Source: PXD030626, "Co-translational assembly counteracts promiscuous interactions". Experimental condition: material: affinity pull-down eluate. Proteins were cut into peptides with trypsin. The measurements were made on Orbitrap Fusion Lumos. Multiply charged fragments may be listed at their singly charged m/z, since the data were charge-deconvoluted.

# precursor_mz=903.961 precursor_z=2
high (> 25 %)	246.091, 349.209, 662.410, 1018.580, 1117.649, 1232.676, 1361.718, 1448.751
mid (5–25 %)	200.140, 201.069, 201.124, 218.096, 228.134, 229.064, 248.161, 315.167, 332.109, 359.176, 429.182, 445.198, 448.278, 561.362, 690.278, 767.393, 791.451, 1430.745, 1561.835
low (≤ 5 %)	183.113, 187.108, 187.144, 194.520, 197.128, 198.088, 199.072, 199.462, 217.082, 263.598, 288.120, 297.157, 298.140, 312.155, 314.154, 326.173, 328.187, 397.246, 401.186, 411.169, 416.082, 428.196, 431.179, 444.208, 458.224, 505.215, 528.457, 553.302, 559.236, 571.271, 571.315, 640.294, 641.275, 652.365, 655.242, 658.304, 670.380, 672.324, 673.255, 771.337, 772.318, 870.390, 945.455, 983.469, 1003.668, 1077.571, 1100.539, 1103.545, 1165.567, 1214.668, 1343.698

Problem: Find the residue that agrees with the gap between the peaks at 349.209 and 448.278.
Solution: They sit 99.069 apart, and that matches valine (V) (residue mass 99.068).

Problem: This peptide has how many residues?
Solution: 16 residues.

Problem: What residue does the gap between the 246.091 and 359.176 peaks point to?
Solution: Subtraction gives 113.085, which matches the residue mass of leucine or isoleucine (L/I) (113.084).

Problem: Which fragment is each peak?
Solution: 246.09: b2, 1448.75: y13, 1018.58: y9, 1361.72: y12, 1232.68: y11, 349.21: y3, 1117.65: y10, 662.41: y6, 359.18: b3, 791.45: y7, 1561.84: y14, 448.28: y4, 561.36: y5, 228.13: internal NL, 229.06: b2-NH3, 200.14: internal NL-CO, 1430.75: y13-H2O, 248.16: y2, 690.28: b6, 429.18: b4-NH3, 315.17: internal NLS, 332.11: internal SED, 201.12: internal LS, 218.10: a2, 1343.70: y12-H2O, 297.16: internal NLS-H2O, 217.08: internal SE, 428.20: b4-H2O, 431.18: internal SEDV, 771.34: b7-H2O, 673.26: b6-NH3, 183.11: internal LS-H2O, 1214.67: y11-H2O, 458.22: internal NLET, 772.32: b7-NH3, 199.07: internal SE-H2O, 444.21: internal NLSE

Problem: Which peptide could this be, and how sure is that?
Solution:
1. MNLSEDVNLETLVTTK	99%

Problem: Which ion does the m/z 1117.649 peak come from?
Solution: The peak at m/z 1117.649 belongs to y10, i.e. the last 10 residues (VNLETLVTTK), charge 1+.